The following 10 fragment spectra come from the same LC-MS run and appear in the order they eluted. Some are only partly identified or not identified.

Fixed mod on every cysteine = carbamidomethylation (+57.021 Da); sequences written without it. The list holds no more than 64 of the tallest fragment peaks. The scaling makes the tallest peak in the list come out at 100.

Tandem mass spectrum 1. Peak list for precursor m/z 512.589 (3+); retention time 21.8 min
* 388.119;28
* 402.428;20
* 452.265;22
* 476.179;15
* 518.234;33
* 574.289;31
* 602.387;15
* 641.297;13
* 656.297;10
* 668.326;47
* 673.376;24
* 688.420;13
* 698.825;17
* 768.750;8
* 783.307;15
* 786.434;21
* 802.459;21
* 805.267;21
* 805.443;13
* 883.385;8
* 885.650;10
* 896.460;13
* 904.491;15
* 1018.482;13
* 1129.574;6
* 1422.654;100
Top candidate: LSGMDETNSNALKR
ID confidence: 90%
Fragment matches: 688.420: y6 | 802.459: y7 | 452.265: y8^2 | 574.289: y10^2 | 668.326: y12^2 | 1422.654: y13 | 1129.574: y10-H2O

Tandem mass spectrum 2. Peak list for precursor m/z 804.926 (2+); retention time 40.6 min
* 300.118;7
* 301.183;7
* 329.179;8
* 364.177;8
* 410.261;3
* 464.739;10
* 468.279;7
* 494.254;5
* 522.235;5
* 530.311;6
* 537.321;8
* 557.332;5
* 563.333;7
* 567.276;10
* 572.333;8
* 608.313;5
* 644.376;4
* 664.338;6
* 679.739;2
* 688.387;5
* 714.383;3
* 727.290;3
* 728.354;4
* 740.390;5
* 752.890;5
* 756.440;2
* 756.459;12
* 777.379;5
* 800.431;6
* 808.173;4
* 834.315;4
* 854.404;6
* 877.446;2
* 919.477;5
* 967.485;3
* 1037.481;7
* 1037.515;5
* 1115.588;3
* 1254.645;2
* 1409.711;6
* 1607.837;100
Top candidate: AKTASLAIMNNPSYK
ID confidence: 90%
Fragment matches: 494.254: y4 | 608.313: y5 | 1037.515: y9 | 1409.711: y13 | 301.183: b3 | 572.333: b6 | 756.459: b8 | 1115.588: b11 | 567.276: y10-NH3^2

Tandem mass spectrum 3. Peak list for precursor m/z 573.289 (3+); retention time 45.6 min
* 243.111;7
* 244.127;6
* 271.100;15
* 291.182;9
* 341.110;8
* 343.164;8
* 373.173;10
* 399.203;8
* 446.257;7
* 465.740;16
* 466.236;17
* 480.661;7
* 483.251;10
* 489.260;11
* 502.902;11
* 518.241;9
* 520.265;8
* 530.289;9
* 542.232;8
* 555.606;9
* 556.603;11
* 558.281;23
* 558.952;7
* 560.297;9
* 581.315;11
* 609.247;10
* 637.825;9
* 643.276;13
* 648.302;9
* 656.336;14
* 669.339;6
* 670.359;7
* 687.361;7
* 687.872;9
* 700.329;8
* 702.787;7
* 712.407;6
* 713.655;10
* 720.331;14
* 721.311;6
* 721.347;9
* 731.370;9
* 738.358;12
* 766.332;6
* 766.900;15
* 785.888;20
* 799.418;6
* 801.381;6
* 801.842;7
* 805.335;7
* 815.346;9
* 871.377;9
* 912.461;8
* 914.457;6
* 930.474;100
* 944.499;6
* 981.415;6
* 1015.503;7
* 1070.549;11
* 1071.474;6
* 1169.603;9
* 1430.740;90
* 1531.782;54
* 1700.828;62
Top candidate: WTGVDTKPLCAQVDK
ID confidence: 99%
Fragment matches: 720.331: y6 | 930.474: y8 | 465.740: y8^2 | 637.825: y11^2 | 687.361: y12^2 | 1430.740: y13 | 1531.782: y14 | 244.127: y2-H2O | 912.461: y8-H2O | 343.164: int. QVD | 373.173: int. TGVD | 669.339: int. PLCAQV

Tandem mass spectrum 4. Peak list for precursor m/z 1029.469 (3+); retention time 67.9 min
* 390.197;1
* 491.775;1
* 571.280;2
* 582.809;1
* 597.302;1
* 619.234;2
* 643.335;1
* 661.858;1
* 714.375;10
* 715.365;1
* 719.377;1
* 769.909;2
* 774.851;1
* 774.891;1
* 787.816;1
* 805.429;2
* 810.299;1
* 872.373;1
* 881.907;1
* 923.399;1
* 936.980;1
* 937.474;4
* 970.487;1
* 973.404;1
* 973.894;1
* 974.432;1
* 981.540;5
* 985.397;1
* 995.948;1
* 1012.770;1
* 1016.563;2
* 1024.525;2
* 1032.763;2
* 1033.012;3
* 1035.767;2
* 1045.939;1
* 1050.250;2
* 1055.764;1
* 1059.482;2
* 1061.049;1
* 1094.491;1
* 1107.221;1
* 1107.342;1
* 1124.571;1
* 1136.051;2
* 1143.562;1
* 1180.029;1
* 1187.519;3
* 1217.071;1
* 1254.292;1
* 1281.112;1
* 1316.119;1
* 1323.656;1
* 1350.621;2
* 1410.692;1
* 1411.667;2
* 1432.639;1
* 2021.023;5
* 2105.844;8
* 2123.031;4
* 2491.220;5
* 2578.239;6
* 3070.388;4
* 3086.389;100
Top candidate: GCPWKDSDGDSLLDNVDACPAVAGPVENK
ID confidence: 60%
Close rivals: none of these, 40%
Fragment matches: 390.197: y3 | 643.335: y6 | 714.375: y7 | 981.540: y10 | 571.280: y11^2 | 973.404: b18^2 | 2105.844: b19 | 2123.031: y21-H2O | 985.397: b9-H2O

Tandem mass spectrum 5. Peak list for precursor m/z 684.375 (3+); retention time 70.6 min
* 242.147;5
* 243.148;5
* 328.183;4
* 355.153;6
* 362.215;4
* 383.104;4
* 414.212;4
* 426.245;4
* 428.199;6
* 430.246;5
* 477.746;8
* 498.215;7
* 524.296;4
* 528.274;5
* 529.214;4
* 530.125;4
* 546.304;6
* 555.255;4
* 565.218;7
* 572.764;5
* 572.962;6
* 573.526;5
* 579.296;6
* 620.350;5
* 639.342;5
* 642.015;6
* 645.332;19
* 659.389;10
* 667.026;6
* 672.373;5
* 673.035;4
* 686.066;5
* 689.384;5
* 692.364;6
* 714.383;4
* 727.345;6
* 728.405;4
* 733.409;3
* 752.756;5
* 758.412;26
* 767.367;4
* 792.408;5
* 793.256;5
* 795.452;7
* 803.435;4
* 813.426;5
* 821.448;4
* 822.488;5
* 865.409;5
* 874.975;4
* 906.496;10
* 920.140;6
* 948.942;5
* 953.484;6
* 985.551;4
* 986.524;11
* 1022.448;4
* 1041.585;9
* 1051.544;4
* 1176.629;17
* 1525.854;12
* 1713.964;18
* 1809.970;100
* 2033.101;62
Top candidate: QLPADAIEKVEVITNPSAR
ID confidence: 90%
Fragment matches: 430.246: y4 | 645.332: y6 | 758.412: y7 | 986.524: y9 | 728.405: y13^2 | 821.448: y15^2 | 1809.970: y17 | 242.147: b2 | 692.364: b7-NH3 | 524.296: b10-H2O^2 | 1176.629: b11-H2O

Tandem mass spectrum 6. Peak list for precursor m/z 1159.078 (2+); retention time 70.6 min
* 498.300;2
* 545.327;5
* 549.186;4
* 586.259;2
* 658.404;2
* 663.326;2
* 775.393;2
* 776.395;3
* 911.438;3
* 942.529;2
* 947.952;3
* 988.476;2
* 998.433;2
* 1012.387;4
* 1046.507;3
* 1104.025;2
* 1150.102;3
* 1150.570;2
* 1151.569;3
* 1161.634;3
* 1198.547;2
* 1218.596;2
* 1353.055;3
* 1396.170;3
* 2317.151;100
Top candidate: LIAAEYNPDLDCHFLVTPTK
ID confidence: 90%
Fragment matches: 545.327: y5 | 658.404: y6 | 942.529: y8 | 498.300: b5 | 775.393: b7 | 1198.547: b11-NH3 | 1150.570: precursor-NH3^2 | 2317.151: precursor

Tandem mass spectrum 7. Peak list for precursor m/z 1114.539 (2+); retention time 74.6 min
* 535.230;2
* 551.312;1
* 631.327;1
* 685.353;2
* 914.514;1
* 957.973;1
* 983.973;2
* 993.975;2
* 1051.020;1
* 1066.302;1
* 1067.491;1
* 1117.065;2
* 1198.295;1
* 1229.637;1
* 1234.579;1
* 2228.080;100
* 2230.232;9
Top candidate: GLEFFGTIELASGGDKAGTDDK
ID confidence: 60%
Close rivals: none of these, 40%
Fragment matches: 535.230: y5 | 1234.579: y13 | 983.973: b20^2 | 2228.080: precursor

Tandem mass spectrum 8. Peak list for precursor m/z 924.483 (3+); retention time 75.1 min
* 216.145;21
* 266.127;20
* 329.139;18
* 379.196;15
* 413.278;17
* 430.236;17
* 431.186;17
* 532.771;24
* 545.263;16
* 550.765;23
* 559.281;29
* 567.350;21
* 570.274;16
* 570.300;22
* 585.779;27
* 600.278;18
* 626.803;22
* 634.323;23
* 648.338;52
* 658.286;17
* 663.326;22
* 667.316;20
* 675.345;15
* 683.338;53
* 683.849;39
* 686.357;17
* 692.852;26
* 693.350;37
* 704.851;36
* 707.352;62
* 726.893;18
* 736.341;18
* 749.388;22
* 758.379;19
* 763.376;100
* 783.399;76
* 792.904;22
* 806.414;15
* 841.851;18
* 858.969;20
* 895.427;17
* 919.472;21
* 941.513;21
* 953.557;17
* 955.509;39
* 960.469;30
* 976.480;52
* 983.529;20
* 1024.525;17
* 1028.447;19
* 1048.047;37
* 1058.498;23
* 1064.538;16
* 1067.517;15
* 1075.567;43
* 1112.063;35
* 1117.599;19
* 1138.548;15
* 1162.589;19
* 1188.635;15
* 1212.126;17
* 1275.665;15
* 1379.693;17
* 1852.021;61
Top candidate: INTDTKEVYFATISIVNVGGPQNYK
ID confidence: 90%
Fragment matches: 763.376: y7 | 976.480: y9 | 1075.567: y10 | 1188.635: y11 | 1275.665: y12 | 545.263: b5 | 1064.538: b9 | 532.771: b9^2 | 955.509: b17^2 | 686.357: y13-NH3^2 | 683.338: b12-H2O^2 | 683.849: b12-NH3^2 | 783.399: b14-H2O^2 | 1024.525: b19-H2O^2 | 413.278: int. ISIV

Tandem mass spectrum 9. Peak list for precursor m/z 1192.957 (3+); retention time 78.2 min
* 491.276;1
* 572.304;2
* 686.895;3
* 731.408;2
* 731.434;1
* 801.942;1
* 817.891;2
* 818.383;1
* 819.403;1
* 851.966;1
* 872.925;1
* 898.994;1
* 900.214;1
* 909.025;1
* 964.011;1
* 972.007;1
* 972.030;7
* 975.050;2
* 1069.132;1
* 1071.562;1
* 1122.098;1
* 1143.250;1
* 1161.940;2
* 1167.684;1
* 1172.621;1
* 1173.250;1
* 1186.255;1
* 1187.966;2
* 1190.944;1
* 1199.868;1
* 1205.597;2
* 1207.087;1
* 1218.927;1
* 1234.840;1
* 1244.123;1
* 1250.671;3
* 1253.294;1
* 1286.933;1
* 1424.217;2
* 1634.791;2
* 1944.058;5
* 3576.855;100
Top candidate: KLEQQLNVITGFAGTTLQPNSGAQGEYAGLMAIR
ID confidence: 60%
Close rivals: none of these, 40%
Fragment matches: 731.434: y7 | 1634.791: y16 | 817.891: y16^2 | 1205.597: y24^2 | 1167.684: b10 | 972.030: b18^2 | 872.925: y17-H2O^2 | 898.994: b17-H2O^2 | 3576.855: precursor

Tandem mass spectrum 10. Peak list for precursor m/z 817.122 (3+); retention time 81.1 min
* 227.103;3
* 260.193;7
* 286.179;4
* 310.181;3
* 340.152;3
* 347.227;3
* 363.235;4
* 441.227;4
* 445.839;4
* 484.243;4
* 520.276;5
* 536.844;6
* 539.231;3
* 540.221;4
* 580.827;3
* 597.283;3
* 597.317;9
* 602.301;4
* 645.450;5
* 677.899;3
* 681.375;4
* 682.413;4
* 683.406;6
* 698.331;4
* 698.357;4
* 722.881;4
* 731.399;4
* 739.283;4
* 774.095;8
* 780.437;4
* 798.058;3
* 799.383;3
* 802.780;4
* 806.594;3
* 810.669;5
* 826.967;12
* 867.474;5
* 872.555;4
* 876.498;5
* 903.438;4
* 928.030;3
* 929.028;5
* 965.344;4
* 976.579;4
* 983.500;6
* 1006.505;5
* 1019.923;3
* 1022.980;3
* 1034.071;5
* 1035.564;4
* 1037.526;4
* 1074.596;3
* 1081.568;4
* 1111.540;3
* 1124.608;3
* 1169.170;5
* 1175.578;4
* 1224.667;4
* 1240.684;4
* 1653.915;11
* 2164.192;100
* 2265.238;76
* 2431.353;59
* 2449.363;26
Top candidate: LATPDVTVADLIGDVDPIKAANLK
ID confidence: 90%
Fragment matches: 260.193: y2 | 1240.684: y12 | 826.967: y16^2 | 876.498: y17^2 | 1034.071: y20^2 | 2164.192: y21 | 2265.238: y22 | 286.179: b3 | 597.317: b6 | 983.500: b10 | 1124.608: y22-NH3^2 | 2449.363: precursor

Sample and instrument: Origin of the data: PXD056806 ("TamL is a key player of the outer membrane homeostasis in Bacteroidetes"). The origin of the sample is Flavobacterium johnsoniae. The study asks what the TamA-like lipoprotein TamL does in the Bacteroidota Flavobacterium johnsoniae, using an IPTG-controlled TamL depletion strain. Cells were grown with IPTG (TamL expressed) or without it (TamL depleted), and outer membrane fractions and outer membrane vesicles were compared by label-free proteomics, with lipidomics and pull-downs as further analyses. Recorded for this sample: medium: CYE medium. Digestion was done with trypsin. The instrument in this experiment was timsTOF Pro.